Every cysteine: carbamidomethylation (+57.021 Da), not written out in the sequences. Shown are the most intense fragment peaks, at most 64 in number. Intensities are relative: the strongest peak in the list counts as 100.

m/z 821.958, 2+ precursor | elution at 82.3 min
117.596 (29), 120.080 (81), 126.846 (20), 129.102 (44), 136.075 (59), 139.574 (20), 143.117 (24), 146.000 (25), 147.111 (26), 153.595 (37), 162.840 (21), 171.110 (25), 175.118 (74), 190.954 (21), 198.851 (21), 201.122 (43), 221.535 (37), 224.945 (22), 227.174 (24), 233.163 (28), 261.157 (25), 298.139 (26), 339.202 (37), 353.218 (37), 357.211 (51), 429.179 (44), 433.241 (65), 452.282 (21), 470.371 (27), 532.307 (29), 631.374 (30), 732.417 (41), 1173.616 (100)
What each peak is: y(1) 147.111, y(4) 433.241, y(5) 532.307, y(6) 631.374, y(7) 732.417, y(11) 1173.616, b(2) 201.122, b(4) 357.211, y(1)-H2O 129.102, b(4)-H2O 339.202, b(5)-H2O 452.282
First choice: LSVGLPTGWTVVTQGK
Confidence: very high
Mods: none
Calculated monoisotopic mass: 1641.9090 Da
Explained intensity: 40%
Cleavages seen: 8 of 15
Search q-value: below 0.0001
Protein: Putative Peptidase M (NITMOv2_4439, A0A0K2GIM5)
Position in protein: 183-198
Protein's organism: Nitrospira moscoviensis
Observed mass: 1641.901 Da
Order not fixed by the main ion series: L1-S2, V3-G4, P6-W9, T13-G15

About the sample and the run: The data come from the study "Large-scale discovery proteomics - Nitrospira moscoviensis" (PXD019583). The biological material was derived from Nitrospira moscoviensis. The protease here was trypsin. Spectra from Q Exactive.